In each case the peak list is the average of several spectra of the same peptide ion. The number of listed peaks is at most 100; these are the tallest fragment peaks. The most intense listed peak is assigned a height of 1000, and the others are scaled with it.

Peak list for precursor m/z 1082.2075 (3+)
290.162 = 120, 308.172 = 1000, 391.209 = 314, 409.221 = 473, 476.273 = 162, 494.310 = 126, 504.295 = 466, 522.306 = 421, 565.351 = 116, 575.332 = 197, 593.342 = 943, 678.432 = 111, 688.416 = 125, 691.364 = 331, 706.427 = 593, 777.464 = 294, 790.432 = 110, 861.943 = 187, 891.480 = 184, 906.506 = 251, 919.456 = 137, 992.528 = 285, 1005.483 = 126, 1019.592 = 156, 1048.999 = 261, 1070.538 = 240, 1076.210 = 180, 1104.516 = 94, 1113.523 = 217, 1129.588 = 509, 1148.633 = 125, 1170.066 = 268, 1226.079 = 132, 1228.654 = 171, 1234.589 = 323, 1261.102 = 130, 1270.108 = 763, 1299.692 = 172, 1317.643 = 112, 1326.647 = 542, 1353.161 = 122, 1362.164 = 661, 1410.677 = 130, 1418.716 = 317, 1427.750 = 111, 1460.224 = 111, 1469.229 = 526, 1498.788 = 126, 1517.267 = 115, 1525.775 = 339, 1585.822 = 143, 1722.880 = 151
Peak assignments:
b3-H2O: 290.162
b3: 308.172
b4-H2O: 391.209
b4: 409.221
y4: 476.273
a5: 494.310
b5-H2O: 504.295
b5: 522.306
a6: 565.351
b6-H2O: 575.332
b6: 593.342
a7: 678.432
b7-H2O: 688.416
y6: 691.364
b7: 706.427
b8: 777.464
y7: 790.432
y16²⁺: 861.943
y8: 891.480
b9: 906.506
y17²⁺: 919.456
y9: 992.528
y19²⁺: 1005.483
b10: 1019.592
y20²⁺: 1048.999
precursor-H2O³⁺: 1076.210
y21-H2O²⁺: 1104.516
y21²⁺: 1113.523
y10: 1129.588
b11: 1148.633
y22²⁺: 1170.066
y23-NH3²⁺: 1226.079
y11: 1228.654
y23²⁺: 1234.589
y24-H2O²⁺: 1261.102
y24²⁺: 1270.108
y12: 1299.692
y25-H2O²⁺: 1317.643
y25²⁺: 1326.647
y26-H2O²⁺: 1353.161
y26²⁺: 1362.164
y27²⁺: 1418.716
y13: 1427.750
y28-H2O²⁺: 1460.224
y28²⁺: 1469.229
y14: 1498.788
y29-NH3²⁺: 1517.267
y29²⁺: 1525.775
y15: 1585.822
y16: 1722.880
What it could be: {"GHLTLAIAELESGDDHSAQAVHTTVSQSLEK": "very high"}
Share of listed intensity explained: 97% | Species: Escherichia coli | Stretches of unproven order: G1-H2, G13-D14, S26-Q27, S28-K31

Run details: This sample is of Escherichia coli origin. Peptide fragmentation: HCD.